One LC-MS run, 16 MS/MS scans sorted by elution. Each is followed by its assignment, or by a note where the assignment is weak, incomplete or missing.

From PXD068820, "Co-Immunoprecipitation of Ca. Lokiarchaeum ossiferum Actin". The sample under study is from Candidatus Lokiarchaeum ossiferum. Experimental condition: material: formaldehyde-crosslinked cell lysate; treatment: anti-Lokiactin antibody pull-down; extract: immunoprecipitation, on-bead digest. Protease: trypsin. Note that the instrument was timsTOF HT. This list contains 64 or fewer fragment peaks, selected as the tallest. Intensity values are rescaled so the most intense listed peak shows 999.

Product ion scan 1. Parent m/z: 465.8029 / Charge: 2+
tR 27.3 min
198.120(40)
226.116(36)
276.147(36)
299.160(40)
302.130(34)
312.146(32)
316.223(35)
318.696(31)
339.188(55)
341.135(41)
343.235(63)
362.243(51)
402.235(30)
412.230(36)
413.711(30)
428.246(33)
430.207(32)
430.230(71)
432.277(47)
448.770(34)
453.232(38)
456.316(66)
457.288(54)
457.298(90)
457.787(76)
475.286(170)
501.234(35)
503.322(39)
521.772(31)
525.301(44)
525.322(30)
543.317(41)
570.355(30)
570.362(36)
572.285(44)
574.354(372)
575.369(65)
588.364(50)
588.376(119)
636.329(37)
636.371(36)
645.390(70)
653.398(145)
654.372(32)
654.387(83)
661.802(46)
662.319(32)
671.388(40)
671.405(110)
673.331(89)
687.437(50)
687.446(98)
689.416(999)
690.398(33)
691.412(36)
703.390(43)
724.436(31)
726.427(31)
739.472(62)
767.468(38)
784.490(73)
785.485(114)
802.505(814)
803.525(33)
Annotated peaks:
mz,ion
475.286,y(4)
588.376,y(5)
689.416,y(6)
802.505,y(7)
343.235,b(3)
456.316,b(4)
570.362,b(5)
671.405,b(6)
784.490,b(7)
785.485,y(7)-NH3
653.398,b(6)-H2O
654.387,b(6)-NH3
767.468,b(7)-NH3
457.288,precursor-NH3²⁺
430.230,int TINT
Proposed peptide: KLTINTLK
Posterior probability: 0.99
Matched intensity: 55%; Bond coverage: 7 of 7; Protein: Proteasome subunit alpha (NEF87_002554, A0ABY6HRY4); Protein positions: 186-193; Protein's organism: Candidatus Lokiarchaeum; Observed mass: 929.591 Da

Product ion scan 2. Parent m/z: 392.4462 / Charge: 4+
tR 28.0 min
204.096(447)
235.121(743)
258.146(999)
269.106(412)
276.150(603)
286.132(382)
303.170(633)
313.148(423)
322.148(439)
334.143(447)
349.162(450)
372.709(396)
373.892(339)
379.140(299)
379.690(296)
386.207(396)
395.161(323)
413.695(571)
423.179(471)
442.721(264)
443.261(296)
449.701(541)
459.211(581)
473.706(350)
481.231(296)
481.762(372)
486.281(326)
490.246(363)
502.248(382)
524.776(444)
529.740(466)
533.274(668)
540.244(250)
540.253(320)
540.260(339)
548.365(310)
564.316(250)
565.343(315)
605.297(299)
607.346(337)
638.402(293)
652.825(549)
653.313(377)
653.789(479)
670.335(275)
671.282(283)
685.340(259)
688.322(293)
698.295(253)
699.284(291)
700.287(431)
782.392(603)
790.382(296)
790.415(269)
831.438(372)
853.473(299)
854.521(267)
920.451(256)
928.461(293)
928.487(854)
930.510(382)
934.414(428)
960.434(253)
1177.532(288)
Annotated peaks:
mz,ion
607.346,y(5)
372.709,y(6)²⁺
831.438,y(7)
928.487,y(8)
533.274,y(9)²⁺
960.434,b(8)
258.146,y(2)-H2O
652.825,y(11)-H2O²⁺
653.313,y(11)-NH3²⁺
Proposed peptide: MIQEHPSHFALEK
Posterior probability: 0.90
Matched intensity: 19%; Bond coverage: 5 of 12; Protein: Uncharacterized protein (NEF87_004809, A0ABY6I1E4); Protein positions: 236-248; Protein's organism: Candidatus Lokiarchaeum; Observed mass: 1565.756 Da

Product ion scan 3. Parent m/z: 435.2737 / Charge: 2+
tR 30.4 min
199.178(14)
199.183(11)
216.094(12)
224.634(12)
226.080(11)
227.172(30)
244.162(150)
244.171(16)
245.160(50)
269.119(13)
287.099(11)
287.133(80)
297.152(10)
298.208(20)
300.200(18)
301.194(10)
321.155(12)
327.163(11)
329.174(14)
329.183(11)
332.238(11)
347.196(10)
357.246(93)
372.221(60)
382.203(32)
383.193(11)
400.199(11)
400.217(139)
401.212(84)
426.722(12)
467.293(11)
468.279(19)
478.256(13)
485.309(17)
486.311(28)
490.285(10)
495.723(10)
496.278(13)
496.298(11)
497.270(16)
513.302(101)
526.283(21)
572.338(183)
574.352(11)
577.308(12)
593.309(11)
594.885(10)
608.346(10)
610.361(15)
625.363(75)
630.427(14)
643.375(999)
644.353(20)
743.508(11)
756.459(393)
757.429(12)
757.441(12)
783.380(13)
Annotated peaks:
mz,ion
244.162,y(2)
357.246,y(3)
485.309,y(4)
572.338,y(5)
643.375,y(6)
756.459,y(7)
227.172,b(2)
298.208,b(3)
513.302,b(5)
467.293,y(4)-H2O
468.279,y(4)-NH3
625.363,y(6)-H2O
496.278,b(5)-NH3
199.183,a(2)
287.133,int ASQ
329.183,int SQI
400.217,int LASQ
Proposed peptide: LLASQIPK
Posterior probability: 0.99
Matched intensity: 77%; Bond coverage: 6 of 7; Protein: ATP citrate synthase (NEF87_000073, A0ABY6HKG4); Protein positions: 14-21; Protein's organism: Candidatus Lokiarchaeum; Observed mass: 868.533 Da

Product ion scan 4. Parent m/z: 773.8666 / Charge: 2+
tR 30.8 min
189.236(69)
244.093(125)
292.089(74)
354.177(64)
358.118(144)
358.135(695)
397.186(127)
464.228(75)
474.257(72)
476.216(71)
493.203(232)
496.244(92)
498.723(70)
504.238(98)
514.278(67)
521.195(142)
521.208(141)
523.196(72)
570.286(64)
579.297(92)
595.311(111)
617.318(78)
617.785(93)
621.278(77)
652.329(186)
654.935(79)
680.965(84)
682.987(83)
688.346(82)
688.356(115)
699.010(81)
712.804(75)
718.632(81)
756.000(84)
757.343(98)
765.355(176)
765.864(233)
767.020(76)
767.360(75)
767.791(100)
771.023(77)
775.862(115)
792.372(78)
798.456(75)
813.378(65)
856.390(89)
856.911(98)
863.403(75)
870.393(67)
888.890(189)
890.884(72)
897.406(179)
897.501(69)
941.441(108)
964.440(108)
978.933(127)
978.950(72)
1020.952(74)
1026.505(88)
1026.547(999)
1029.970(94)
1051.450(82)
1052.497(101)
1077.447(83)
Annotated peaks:
mz,ion
792.372,y(6)
863.403,y(7)
964.440,y(8)
397.186,b(4)
496.244,b(5)
765.355,precursor-NH3²⁺
Proposed peptide: NPNAVSTATEWNSR
Posterior probability: 0.90
Matched intensity: 8%; Bond coverage: 5 of 13; Protein: Urocanate hydratase (NEF87_001129, A0ABY6HMV9); Protein positions: 627-640; Protein's organism: Candidatus Lokiarchaeum; Observed mass: 1545.719 Da

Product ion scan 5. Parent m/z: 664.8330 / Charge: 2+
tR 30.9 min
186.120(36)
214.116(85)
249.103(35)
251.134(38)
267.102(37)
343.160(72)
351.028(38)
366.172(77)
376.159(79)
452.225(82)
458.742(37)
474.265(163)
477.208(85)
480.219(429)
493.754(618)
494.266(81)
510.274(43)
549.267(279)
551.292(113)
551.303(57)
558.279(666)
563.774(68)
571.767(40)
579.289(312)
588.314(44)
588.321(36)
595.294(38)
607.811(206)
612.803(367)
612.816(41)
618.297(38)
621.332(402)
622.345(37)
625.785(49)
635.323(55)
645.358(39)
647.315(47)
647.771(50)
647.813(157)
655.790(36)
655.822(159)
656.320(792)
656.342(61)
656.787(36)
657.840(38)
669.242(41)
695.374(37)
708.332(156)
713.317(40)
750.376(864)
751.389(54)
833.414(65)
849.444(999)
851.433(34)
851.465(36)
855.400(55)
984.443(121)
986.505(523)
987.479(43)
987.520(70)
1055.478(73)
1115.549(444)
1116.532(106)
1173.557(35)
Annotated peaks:
mz,ion
474.265,y(4)
621.332,y(5)
750.376,y(6)
849.444,y(7)
986.505,y(8)
493.754,y(8)²⁺
1115.549,y(9)
558.279,y(9)²⁺
607.811,y(10)²⁺
214.116,b(2)
343.160,b(3)
480.219,b(4)
579.289,b(5)
708.332,b(6)
855.400,b(7)
984.443,b(8)
1055.478,b(9)
549.267,y(9)-H2O²⁺
452.225,a(4)
551.292,a(5)
655.822,precursor-H2O²⁺
656.320,precursor-NH3²⁺
Proposed peptide: NVEHVEFEAVR
Posterior probability: 0.99
Matched intensity: 75%; Bond coverage: 9 of 10; Protein: NAD(P)H-quinone oxidoreductase subunit I, chloroplastic (NEF87_001209, A0ABY6HR14); Protein positions: 440-450; Protein's organism: Candidatus Lokiarchaeum; Observed mass: 1327.651 Da

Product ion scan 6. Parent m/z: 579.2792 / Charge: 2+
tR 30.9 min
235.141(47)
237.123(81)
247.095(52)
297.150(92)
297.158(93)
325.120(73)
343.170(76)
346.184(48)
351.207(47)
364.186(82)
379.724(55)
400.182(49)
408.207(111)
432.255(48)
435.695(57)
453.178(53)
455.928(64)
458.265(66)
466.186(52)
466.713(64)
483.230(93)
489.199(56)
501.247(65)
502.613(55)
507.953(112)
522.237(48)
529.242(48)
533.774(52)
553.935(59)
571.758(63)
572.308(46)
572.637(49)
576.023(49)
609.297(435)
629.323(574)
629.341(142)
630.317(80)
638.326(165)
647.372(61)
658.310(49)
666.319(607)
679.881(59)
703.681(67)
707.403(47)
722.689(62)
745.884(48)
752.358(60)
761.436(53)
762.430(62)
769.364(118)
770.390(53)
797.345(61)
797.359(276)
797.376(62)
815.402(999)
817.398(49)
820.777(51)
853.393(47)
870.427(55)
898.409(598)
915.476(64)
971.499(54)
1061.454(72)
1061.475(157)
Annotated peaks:
mz,ion
458.265,y(4)
572.308,y(5)
629.323,y(6)
815.402,y(7)
408.207,y(7)²⁺
971.499,y(9)
529.242,b(5)
797.359,b(8)
501.247,a(5)
769.364,a(8)
Proposed peptide: EGGVWGNPDVK
Posterior probability: 0.99
Matched intensity: 32%; Bond coverage: 6 of 10; Protein: GTP-binding protein (NEF87_003528, A0ABY6HUQ5); Protein positions: 125-135; Protein's organism: Candidatus Lokiarchaeum; Observed mass: 1156.544 Da

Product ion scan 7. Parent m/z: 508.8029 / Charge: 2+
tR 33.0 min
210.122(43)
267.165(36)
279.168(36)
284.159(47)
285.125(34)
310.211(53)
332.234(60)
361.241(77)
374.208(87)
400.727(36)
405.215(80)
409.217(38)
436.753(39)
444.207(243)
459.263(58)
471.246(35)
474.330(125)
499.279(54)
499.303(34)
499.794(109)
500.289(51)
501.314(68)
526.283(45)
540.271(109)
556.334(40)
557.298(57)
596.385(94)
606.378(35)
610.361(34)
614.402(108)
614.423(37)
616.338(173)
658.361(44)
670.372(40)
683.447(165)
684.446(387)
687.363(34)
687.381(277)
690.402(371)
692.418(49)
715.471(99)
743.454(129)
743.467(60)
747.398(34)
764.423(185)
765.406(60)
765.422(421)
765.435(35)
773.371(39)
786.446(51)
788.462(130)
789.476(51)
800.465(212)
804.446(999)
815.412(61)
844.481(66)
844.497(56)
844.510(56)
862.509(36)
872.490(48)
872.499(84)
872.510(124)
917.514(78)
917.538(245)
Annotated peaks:
mz,ion
361.241,y(3)
474.330,y(4)
690.402,y(6)
804.446,y(7)
917.538,y(8)
459.263,y(8)²⁺
786.446,y(7)-H2O
499.794,precursor-H2O²⁺
500.289,precursor-NH3²⁺
444.207,int LNSE
Proposed peptide: VLNSEILTK
Posterior probability: 0.98
Matched intensity: 34%; Bond coverage: 5 of 8; Protein: Uncharacterized protein (NEF87_004807, A0ABY6I074); Protein positions: 146-154; Protein's organism: Candidatus Lokiarchaeum; Observed mass: 1015.591 Da

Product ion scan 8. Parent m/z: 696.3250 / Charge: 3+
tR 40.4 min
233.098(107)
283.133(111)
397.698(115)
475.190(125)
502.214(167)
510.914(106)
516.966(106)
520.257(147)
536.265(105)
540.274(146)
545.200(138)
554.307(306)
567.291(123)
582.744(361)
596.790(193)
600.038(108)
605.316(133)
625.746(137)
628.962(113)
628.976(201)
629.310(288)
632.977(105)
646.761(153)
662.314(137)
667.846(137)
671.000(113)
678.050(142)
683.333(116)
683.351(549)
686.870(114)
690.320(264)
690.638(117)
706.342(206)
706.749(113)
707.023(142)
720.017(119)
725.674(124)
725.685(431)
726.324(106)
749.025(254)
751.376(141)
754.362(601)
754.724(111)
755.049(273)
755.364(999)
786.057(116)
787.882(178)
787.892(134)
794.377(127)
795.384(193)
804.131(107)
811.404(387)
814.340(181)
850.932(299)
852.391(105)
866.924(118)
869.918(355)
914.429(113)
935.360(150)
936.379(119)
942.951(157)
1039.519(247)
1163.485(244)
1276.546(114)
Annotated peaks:
mz,ion
554.307,y(4)
683.351,y(5)
811.404,y(6)
1039.519,y(8)
520.257,y(8)²⁺
787.882,y(13)²⁺
942.951,y(15)²⁺
935.360,b(8)
1163.485,b(10)
1276.546,b(11)
794.377,y(6)-NH3
397.698,y(6)-NH3²⁺
690.320,precursor-H2O³⁺
690.638,precursor-NH3³⁺
Proposed peptide: DSFYGHNNIDLQEIEHR
Posterior probability: 0.99
Matched intensity: 25%; Bond coverage: 8 of 16; Protein: RNA polymerase-associated protein RapA (NEF87_000478, A0ABY6HLL0); Protein positions: 695-711; Protein's organism: Candidatus Lokiarchaeum; Observed mass: 2085.953 Da

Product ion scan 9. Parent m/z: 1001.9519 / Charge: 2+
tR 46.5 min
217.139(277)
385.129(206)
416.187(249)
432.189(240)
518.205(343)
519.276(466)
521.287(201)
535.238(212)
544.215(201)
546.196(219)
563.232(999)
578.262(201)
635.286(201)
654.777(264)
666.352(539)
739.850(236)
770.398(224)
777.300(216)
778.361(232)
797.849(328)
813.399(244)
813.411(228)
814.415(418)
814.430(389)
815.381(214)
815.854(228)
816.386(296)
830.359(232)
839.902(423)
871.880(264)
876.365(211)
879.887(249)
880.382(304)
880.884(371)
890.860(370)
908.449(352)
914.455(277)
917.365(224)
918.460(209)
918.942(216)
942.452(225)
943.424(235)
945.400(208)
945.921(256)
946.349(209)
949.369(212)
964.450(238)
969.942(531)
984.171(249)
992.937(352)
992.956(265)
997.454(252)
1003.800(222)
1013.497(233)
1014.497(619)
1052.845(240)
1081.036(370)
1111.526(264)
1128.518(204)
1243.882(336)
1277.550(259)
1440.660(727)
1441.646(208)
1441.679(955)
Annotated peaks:
mz,ion
519.276,y(5)
666.352,y(6)
813.411,y(7)
942.452,y(8)
1013.497,y(9)
1128.518,y(10)
1440.660,y(13)
879.887,y(16)²⁺
945.400,y(17)²⁺
563.232,b(5)
797.849,y(15)-NH3²⁺
546.196,b(5)-NH3
217.139,a(2)
535.238,a(5)
969.942,precursor-CH4SO²⁺
992.937,precursor-H2O²⁺
880.382,y(16)²⁺+i
880.884,y(16)²⁺+2i
Proposed peptide: IMM(ox)GNPNTDAEFFSGDLK
Posterior probability: 0.90
Competing matches: IM(ox)MGNPNTDAEFFSGDLK (prob. 0.10)
Matched intensity: 34%; Bond coverage: 9 of 17; Protein: SCP2 domain-containing protein (NEF87_004757, A0ABY6I1M3); Protein positions: 132-149; Protein's organism: Candidatus Lokiarchaeum; Observed mass: 2001.889 Da

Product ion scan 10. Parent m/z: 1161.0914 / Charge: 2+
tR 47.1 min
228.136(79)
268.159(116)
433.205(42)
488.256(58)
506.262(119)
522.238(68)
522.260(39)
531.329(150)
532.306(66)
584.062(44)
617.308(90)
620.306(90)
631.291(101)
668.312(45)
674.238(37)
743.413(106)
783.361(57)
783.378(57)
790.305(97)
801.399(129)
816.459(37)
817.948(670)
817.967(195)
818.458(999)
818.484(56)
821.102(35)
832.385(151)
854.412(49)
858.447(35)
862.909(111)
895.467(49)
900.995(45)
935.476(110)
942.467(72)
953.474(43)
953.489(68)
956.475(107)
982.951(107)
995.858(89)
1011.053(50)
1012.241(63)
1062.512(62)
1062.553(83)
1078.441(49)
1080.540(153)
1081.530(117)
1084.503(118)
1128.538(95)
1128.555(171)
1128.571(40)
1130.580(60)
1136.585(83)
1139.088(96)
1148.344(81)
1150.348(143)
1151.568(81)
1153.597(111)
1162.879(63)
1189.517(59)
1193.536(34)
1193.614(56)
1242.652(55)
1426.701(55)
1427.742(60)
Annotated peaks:
mz,ion
531.329,y(5)
743.413,y(7)
1128.571,y(11)
1426.701,y(14)
506.262,b(4)
895.467,b(7)
1080.540,b(9)
1193.614,b(10)
488.256,b(4)-H2O
1062.512,b(9)-H2O
Proposed peptide: TFKEEFIGQIPSSNPDSVIGR
Posterior probability: 0.90
Matched intensity: 13%; Bond coverage: 6 of 20; Protein: Small ribosomal subunit protein eS1 (rps3ae, A0ABY6HJZ7); Protein positions: 30-50; Protein's organism: Candidatus Lokiarchaeum; Observed mass: 2320.168 Da

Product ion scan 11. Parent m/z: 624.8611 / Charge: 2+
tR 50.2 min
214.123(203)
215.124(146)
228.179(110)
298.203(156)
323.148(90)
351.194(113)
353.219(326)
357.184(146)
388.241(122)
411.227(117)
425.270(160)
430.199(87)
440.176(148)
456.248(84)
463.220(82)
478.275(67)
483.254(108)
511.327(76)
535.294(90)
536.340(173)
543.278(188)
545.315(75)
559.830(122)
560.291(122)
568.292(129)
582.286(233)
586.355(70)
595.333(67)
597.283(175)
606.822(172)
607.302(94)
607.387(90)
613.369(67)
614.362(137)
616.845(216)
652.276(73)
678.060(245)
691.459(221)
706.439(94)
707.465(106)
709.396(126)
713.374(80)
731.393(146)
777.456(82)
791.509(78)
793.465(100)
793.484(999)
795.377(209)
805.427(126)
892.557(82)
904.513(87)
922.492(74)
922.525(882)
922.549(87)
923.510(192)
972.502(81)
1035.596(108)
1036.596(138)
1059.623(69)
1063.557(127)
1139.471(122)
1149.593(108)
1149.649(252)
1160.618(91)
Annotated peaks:
mz,ion
536.340,y(4)
607.387,y(5)
706.439,y(6)
793.484,y(7)
922.525,y(8)
1035.596,y(9)
1149.649,y(10)
456.248,b(4)
543.278,b(5)
713.374,b(7)
388.241,y(7)-H2O²⁺
904.513,y(8)-H2O
1036.596,y(9)+i
Proposed peptide: VNIESVALLYK
Posterior probability: 0.99
Matched intensity: 34%; Bond coverage: 7 of 10; Protein: Peptidase M20 dimerisation domain-containing protein (NEF87_000640, A0ABY6HLH0); Protein positions: 479-489; Protein's organism: Candidatus Lokiarchaeum; Observed mass: 1247.708 Da

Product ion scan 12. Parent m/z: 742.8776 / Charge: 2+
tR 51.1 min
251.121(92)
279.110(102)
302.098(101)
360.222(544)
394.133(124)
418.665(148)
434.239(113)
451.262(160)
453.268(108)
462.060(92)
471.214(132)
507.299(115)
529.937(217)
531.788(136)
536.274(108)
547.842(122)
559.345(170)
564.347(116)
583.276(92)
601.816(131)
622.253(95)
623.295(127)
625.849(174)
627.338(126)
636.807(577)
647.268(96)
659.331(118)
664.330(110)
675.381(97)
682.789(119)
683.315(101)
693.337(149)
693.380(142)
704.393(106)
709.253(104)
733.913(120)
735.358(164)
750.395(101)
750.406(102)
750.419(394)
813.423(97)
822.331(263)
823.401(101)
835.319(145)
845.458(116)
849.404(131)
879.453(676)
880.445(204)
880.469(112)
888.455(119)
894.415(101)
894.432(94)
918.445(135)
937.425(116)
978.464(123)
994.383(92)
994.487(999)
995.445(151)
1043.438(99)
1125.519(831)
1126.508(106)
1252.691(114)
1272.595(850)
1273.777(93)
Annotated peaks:
mz,ion
451.262,y(3)
564.347,y(4)
693.380,y(5)
750.419,y(6)
879.453,y(7)
994.487,y(8)
1125.519,y(9)
1272.595,y(10)
636.807,y(10)²⁺
693.337,y(11)²⁺
360.222,b(3)
434.239,y(3)-NH3
675.381,y(5)-H2O
302.098,int DEG
Proposed peptide: VIFMDEGEIIYR
Posterior probability: 0.99
Matched intensity: 48%; Bond coverage: 9 of 11; Protein: Trehalose/maltose import ATP-binding protein MalK (NEF87_002474, A0ABY6HUG6); Protein positions: 225-236; Protein's organism: Candidatus Lokiarchaeum; Observed mass: 1483.741 Da

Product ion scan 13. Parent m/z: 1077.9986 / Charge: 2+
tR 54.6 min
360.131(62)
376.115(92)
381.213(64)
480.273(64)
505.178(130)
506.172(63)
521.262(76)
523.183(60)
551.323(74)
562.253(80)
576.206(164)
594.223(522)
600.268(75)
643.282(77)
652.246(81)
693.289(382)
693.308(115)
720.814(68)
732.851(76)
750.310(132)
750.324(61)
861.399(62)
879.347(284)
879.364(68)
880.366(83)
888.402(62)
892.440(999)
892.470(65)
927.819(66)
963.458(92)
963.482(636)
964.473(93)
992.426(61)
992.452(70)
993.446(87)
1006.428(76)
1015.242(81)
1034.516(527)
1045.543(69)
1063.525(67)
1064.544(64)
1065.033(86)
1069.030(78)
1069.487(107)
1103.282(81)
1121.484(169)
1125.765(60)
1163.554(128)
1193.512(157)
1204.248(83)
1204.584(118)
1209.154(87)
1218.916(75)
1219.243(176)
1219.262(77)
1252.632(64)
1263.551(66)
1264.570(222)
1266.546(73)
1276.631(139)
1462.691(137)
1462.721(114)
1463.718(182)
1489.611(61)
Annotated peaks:
mz,ion
381.213,y(3)
480.273,y(4)
551.323,y(5)
892.440,y(8)
963.482,y(9)
1034.516,y(10)
1163.554,y(11)
1276.631,y(12)
1462.721,y(14)
376.115,b(3)
523.183,b(4)
594.223,b(5)
693.289,b(6)
750.310,b(7)
879.347,b(8)
992.452,b(9)
1121.484,b(10)
1263.551,b(12)
505.178,b(4)-H2O
576.206,b(5)-H2O
1069.487,precursor-NH3²⁺
1463.718,y(14)+i
Proposed peptide: EMDFAVGELEAAPEDAVAYK
Posterior probability: 0.99
Matched intensity: 59%; Bond coverage: 13 of 19; Protein: Prefoldin subunit beta (pfdB, A0ABY6HU41); Protein positions: 41-60; Protein's organism: Candidatus Lokiarchaeum; Observed mass: 2153.983 Da

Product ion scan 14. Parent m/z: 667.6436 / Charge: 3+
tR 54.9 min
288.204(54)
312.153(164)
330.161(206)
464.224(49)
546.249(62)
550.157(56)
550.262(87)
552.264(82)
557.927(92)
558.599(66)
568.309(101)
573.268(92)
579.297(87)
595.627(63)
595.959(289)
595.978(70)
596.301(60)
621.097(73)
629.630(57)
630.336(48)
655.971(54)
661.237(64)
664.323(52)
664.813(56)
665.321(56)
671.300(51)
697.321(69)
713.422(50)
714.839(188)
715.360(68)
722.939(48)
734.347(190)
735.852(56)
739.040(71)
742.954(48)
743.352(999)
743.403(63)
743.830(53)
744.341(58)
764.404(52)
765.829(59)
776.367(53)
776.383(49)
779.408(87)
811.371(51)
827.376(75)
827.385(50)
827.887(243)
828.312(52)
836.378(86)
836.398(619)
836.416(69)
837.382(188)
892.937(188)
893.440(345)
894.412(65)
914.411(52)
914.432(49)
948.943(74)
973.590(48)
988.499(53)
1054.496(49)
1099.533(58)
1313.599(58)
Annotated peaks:
mz,ion
288.204,y(2)
776.383,y(6)
1099.533,y(8)
550.262,y(8)²⁺
664.323,y(10)²⁺
714.839,y(11)²⁺
743.352,y(12)²⁺
836.398,y(13)²⁺
892.937,y(14)²⁺
595.627,y(14)³⁺
330.161,b(3)
573.268,b(5)
734.347,y(12)-H2O²⁺
827.385,y(13)-H2O²⁺
827.887,y(13)-NH3²⁺
312.153,b(3)-H2O
893.440,y(14)²⁺+i
Proposed peptide: DTLWGTDIWHTEEEIR
Posterior probability: 0.99
Matched intensity: 53%; Bond coverage: 8 of 15; Protein: Tungsten-containing aldehyde ferredoxin oxidoreductase (NEF87_000184, A0ABY6HK49); Protein positions: 137-152; Protein's organism: Candidatus Lokiarchaeum; Observed mass: 1999.909 Da

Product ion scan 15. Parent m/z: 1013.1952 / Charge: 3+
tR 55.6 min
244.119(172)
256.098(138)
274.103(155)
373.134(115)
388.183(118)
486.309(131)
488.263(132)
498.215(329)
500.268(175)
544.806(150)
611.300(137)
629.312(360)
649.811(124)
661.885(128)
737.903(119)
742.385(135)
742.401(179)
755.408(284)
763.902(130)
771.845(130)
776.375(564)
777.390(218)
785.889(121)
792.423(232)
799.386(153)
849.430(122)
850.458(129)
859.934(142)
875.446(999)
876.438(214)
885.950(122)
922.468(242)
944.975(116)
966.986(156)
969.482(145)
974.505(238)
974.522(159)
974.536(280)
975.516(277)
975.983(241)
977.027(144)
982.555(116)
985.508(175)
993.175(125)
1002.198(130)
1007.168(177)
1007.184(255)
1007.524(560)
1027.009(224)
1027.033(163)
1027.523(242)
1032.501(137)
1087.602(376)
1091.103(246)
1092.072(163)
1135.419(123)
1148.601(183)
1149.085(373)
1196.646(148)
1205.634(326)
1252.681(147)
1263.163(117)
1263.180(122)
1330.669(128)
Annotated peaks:
mz,ion
776.375,y(6)
875.446,y(7)
974.522,y(8)
1087.602,y(9)
1027.033,y(18)²⁺
1148.601,y(20)²⁺
274.103,b(3)
629.312,b(6)
742.401,b(7)
985.508,b(9)
975.983,b(18)²⁺
969.482,y(17)-H2O²⁺
1252.681,y(22)-H2O²⁺
498.215,b(5)-H2O
611.300,b(6)-H2O
763.902,b(14)-H2O²⁺
792.423,b(15)-H2O²⁺
885.950,b(17)-NH3²⁺
966.986,b(18)-H2O²⁺
1007.184,precursor-H2O³⁺
1007.524,precursor-NH3³⁺
373.134,int NEE
486.309,int KPIF
Proposed peptide: EGSLELIDKPIFTTGDAYLVVNEEEKK
Posterior probability: 0.90
Matched intensity: 46%; Bond coverage: 8 of 26; Protein: Gelsolin-like domain-containing protein (NEF87_004102, A0ABY6HY72); Protein positions: 10-36; Protein's organism: Candidatus Lokiarchaeum; Observed mass: 3036.564 Da

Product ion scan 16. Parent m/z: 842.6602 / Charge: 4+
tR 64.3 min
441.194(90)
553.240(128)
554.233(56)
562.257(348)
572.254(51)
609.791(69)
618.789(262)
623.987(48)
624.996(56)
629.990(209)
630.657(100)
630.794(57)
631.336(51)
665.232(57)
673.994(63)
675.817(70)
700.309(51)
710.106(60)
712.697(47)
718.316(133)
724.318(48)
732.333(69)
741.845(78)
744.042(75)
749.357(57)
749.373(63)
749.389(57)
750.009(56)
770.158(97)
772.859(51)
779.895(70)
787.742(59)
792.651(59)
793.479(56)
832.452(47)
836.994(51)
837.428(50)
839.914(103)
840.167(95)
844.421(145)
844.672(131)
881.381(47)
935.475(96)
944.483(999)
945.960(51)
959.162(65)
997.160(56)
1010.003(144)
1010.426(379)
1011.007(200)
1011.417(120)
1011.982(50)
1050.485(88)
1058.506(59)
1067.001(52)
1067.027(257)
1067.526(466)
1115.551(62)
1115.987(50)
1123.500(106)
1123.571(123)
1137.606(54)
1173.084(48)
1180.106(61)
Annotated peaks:
mz,ion
718.316,b(6)
881.381,b(7)
1010.426,b(8)
1123.500,b(9)
935.475,y(16)-NH3²⁺
553.240,b(5)-H2O
700.309,b(6)-H2O
Proposed peptide: EQQNAFYEILNMPNLNEEQRNGFIQSLK
Posterior probability: 0.60
Observed mass: 3366.612 Da